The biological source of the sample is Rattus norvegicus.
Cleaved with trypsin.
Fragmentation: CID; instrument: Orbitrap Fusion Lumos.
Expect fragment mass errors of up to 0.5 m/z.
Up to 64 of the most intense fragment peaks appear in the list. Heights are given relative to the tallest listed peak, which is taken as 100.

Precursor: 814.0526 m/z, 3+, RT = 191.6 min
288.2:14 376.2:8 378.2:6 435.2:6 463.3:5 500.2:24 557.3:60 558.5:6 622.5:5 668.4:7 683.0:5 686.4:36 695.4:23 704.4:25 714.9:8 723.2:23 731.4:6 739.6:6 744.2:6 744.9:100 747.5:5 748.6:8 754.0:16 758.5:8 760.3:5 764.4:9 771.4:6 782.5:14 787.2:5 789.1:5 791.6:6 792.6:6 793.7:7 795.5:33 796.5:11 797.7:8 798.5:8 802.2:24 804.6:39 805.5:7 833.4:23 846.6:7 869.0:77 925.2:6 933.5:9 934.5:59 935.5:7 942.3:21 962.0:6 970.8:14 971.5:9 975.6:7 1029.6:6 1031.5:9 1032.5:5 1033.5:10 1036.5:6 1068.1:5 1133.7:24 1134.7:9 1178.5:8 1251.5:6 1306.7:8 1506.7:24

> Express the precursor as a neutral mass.
Neutral mass = 3 × (m/z − 1.00728) = 2439.136 Da.

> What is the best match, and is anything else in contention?
1. (tmt)-SYDYTGDFQTVTFEGPDIR | 0.99

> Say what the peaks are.
b11-H2O++: 744.9
b13-H2O++: 869.0
y5: 557.3
y8: 934.5
b12++: 804.6
y6: 686.4
b12-H2O++: 795.5
b10++: 704.4
y4: 500.2
b11: 1506.7
b18++: 1133.7
b10-H2O++: 695.4
y7: 833.4
b14++: 942.3
b11++ or y13-H2O++: 754.0
b15++: 970.8
y2: 288.2
y14-H2O++: 782.5
y9: 1033.5
b14-H2O++: 933.5
b7: 1031.5
b4: 758.5
b8: 1178.5
b9: 1306.7
y6-H2O: 668.4
y8 iso1: 935.5
y14++: 791.6
b15-H2O++: 962.0
y5 iso1: 558.5
b17-H2O++: 1068.1
b7 iso1: 1032.5

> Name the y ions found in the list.
y2, y4, y5, y6, y7, y8, y9 and y14.

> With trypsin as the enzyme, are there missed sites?
No missed sites.